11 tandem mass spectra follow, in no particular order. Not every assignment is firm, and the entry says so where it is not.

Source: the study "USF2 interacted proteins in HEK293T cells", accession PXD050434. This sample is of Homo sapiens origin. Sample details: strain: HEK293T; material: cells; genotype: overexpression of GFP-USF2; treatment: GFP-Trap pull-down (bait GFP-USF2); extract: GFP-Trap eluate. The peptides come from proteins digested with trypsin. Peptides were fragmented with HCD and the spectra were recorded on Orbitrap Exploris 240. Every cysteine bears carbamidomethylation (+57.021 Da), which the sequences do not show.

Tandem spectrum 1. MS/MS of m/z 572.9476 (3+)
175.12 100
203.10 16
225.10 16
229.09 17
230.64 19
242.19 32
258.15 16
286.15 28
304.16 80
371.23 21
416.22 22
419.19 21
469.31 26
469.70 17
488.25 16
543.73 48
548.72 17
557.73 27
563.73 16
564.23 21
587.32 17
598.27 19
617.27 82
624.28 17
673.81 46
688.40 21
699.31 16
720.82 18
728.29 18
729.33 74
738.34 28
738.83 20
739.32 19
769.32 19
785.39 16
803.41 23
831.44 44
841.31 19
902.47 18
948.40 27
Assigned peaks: 175.12 is y1, 230.64 is y3^2, 728.29 is y5, 543.73 is y8^2, 617.27 is y9^2, 673.81 is y10^2, 242.19 is b2, 371.23 is b3, 469.70 is y7-NH3^2, 729.33 is y11-H2O^2, 258.15 is internal KE, 286.15 is internal ER
Plausible peptides:
* LKEIFMQVEDERR + an aluminium ion in place of three protons (+23.958 Da) (site open) (probable)

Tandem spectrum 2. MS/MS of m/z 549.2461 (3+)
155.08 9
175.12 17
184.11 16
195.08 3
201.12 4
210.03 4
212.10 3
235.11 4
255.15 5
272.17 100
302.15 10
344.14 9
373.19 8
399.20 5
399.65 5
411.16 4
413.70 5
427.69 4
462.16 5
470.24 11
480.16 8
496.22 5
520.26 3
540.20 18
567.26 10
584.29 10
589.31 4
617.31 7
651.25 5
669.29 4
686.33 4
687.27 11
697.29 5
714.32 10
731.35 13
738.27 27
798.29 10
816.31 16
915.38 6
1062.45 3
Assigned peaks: 175.12 is y1, 272.17 is y2, 411.16 is y3, 540.20 is y4, 687.27 is y5, 344.14 is y5^2, 816.31 is y6, 915.38 is y7, 1062.45 is y8, 669.29 is y11^2, 212.10 is b2, 584.29 is b6, 731.35 is b7, 255.15 is y2-NH3, 798.29 is y6-H2O, 399.65 is y6-H2O^2, 195.08 is b2-NH3, 496.22 is b5-NH3, 567.26 is b6-NH3, 714.32 is b7-NH3, 184.11 is a2, 155.08 is internal PG, 302.15 is internal PGF, 373.19 is internal PGFA, 399.20 is internal PPGF, 470.24 is internal PPGFA, 520.26 is internal PGFAF, 617.31 is internal PPGFAF
Plausible peptides:
* NPPGFAFVEFEDPR plus an aluminium ion in place of three protons (+23.958 Da), site not determined (probable)

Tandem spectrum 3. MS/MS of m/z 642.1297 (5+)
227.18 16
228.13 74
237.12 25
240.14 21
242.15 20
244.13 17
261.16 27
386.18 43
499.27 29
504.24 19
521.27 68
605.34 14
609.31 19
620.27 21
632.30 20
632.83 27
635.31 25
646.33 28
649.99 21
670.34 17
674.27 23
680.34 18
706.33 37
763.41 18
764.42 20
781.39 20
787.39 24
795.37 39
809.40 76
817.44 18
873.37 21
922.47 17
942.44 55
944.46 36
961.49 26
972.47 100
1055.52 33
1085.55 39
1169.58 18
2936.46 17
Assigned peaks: 261.16 is y2, 521.27 is y4, 674.27 is y5, 961.49 is y17^2, 670.34 is y18^3, 386.18 is b3, 499.27 is b4, 646.33 is b5, 809.40 is b6, 972.47 is b7, 1085.55 is b8, 244.13 is y2-NH3, 504.24 is y4-NH3, 944.46 is a7, 227.18 is internal LL
Plausible peptides:
* TFHIFYYLLSGAGEHLKTDLLLEPYNK with an aluminium ion in place of three protons (+23.958 Da) (unlocalised) (uncertain)

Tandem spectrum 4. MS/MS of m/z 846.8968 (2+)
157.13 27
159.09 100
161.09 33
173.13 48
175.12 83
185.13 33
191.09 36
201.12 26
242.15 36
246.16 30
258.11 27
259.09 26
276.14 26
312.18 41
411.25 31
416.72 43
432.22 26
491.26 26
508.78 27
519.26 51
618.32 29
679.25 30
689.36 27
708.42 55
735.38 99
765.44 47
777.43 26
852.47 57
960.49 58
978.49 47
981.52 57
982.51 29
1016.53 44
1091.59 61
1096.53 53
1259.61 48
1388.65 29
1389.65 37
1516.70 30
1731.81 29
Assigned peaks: 161.09 is y2, 679.25 is b6, 191.09 is a2
Plausible peptides:
* SMEAEMIQLQEELAA (uncertain)

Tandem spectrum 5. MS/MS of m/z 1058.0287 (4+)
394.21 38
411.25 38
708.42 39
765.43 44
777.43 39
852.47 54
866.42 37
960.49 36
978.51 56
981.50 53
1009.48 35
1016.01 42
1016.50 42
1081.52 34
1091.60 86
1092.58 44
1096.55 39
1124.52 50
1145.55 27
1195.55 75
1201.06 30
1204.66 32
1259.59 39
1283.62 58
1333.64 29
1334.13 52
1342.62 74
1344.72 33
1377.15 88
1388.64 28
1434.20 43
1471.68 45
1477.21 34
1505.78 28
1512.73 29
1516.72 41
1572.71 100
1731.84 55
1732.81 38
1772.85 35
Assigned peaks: 411.25 is y3, 708.42 is y6, 765.43 is y7, 852.47 is y8, 981.50 is y9, 1096.55 is y10, 1259.59 is y11, 1388.64 is y12, 1516.72 is y13, 1731.84 is y15, 866.42 is y15^2, 1016.01 is y17^2, 1081.52 is y18^2, 1145.55 is y19^2, 1333.64 is y22^2, 1377.15 is y23^2, 1477.21 is y25^2, 1512.73 is y26^2, 777.43 is b6, 978.51 is b9, 1091.60 is b10, 1204.66 is b11, 1201.06 is y20-NH3^2, 960.49 is b9-H2O, 1344.72 is b13-H2O, 1334.13 is y22^2 M+1
Plausible peptides:
* KYSVWIGGSILASLSTFQQMWISKQEYDESGPSIVHR selected as M+1 (probable)

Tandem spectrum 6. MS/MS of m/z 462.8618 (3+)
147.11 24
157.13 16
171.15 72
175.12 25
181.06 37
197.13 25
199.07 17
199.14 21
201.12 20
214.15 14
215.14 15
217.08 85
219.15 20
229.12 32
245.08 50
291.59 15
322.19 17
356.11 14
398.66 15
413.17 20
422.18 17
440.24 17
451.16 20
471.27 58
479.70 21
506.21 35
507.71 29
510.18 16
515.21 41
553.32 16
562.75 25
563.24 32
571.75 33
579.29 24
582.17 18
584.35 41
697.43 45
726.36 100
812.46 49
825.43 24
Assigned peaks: 147.11 is y1, 479.70 is y9^2, 515.21 is y10^2, 571.75 is y11^2, 245.08 is b2, 582.17 is b5, 506.21 is y10-H2O^2, 562.75 is y11-H2O^2, 563.24 is y11-NH3^2, 217.08 is a2
Plausible peptides:
* DELADEIANSSGK with a calcium ion in place of two protons (+37.947 Da) (unlocalised) (outside chance)

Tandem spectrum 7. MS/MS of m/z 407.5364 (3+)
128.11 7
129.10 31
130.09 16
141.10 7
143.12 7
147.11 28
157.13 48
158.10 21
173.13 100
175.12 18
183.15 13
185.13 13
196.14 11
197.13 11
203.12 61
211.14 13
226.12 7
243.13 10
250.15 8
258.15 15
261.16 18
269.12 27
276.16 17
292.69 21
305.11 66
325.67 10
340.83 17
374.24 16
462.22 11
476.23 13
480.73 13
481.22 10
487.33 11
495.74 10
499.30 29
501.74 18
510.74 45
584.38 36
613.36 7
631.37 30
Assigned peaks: 175.12 is y1, 499.30 is y4, 250.15 is y4^2, 462.22 is y8^2, 510.74 is y9^2, 340.83 is y9^3, 501.74 is y9-H2O^2, 173.13 is a2
Plausible peptides:
* SIPASDLPQVR and a calcium ion in place of two protons (+37.947 Da), position not fixed by the fragments (uncertain)

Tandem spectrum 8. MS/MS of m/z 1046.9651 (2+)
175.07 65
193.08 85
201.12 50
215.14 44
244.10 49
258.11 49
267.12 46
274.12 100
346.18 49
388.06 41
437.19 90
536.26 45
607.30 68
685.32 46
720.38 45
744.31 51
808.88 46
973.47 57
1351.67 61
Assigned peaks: 193.08 is y2, 274.12 is b2, 437.19 is b3, 536.26 is b4, 607.30 is b5, 720.38 is b6, 175.07 is y2-H2O, 258.11 is internal EQ
Plausible peptides:
* LCYVALDFEQEMATAASSS (probable)

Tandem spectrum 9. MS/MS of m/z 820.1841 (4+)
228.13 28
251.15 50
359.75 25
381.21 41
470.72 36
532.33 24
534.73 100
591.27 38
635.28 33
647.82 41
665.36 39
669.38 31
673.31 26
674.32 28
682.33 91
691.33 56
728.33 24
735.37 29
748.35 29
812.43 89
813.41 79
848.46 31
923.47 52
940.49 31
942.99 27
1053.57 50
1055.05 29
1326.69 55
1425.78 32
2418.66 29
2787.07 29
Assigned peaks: 381.21 is y3, 665.36 is y6, 812.43 is y7, 940.49 is y8, 1053.57 is y9, 1326.69 is y12, 1425.78 is y13, 251.15 is b2, 673.31 is b6, 534.73 is b9^2, 591.27 is b10^2, 647.82 is b11^2, 691.33 is b12^2, 923.47 is y8-NH3, 682.33 is b12-H2O^2, 1055.05 is b19-NH3^2, 228.13 is internal NI
Plausible peptides:
* HIMGFSHEEILSMLKVVSSVLQFGNISFK (probable)

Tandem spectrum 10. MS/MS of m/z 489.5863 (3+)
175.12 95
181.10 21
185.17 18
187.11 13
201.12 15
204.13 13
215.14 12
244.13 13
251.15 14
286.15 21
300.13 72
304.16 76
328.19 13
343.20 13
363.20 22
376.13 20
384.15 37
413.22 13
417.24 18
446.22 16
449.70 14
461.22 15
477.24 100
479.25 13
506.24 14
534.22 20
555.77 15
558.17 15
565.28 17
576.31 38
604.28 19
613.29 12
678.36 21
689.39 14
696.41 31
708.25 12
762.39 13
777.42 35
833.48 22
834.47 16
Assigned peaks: 175.12 is y1, 304.16 is y2, 558.17 is y4, 449.70 is y7^2, 506.24 is y8^2, 555.77 is y9^2, 613.29 is y10^2, 286.15 is y2-H2O, 384.15 is y6-H2O^2, 604.28 is y10-H2O^2, 328.19 is internal DVL, 343.20 is internal KDV
Plausible peptides:
* LKDVLLQVDDER and an aluminium ion in place of three protons (+23.958 Da), position not fixed by the fragments (probable)

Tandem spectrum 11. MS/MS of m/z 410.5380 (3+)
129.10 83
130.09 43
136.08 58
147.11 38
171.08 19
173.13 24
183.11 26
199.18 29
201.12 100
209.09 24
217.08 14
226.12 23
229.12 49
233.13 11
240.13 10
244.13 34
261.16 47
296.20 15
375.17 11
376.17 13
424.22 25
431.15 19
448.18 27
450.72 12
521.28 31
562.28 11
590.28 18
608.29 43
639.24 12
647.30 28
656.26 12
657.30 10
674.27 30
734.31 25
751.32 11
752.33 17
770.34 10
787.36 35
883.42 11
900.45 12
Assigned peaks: 147.11 is y1, 261.16 is y2, 424.22 is y3, 521.28 is y4, 674.27 is y5, 787.36 is y6, 900.45 is y7, 450.72 is y7^2, 217.08 is b2, 129.10 is y1-H2O, 130.09 is y1-NH3, 244.13 is y2-NH3, 656.26 is y5-H2O, 883.42 is y7-NH3, 375.17 is internal PYN, 136.08 is Y immonium
Plausible peptides:
* TDLLLEPYNK, carrying an aluminium ion in place of three protons (+23.958 Da) at an undetermined site (probable)